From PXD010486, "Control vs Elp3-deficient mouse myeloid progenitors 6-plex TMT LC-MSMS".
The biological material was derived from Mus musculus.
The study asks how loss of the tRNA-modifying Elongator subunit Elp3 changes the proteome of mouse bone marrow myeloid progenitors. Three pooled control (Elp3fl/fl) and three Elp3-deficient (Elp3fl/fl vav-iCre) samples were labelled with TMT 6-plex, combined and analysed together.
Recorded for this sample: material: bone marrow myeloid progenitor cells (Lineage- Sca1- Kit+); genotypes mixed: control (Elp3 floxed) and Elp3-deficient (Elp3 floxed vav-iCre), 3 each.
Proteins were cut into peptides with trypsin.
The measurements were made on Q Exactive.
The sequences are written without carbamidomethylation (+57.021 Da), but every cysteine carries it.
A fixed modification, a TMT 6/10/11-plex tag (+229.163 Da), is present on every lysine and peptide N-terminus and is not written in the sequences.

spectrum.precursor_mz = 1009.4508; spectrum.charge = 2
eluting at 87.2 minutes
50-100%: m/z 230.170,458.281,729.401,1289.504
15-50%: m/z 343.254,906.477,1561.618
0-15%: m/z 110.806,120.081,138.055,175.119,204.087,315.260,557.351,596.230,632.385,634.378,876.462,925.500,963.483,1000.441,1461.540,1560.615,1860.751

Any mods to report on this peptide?
Yes; deamidation on N5.

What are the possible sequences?
LDVGN(deam)FSWGSECCTR (prob. 99%)

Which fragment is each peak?
Imm-F at 120.081, y1 at 175.119, tag ion at 230.170, a1 at 315.260, b1 at 343.254, b2 at 458.281, b3 at 557.351, y4 at 596.230, b5 at 729.401, b6 at 876.462, b7 at 963.483, p-H2O(2+) at 1000.441, y10 at 1289.504, y12 at 1461.540, y13 at 1560.615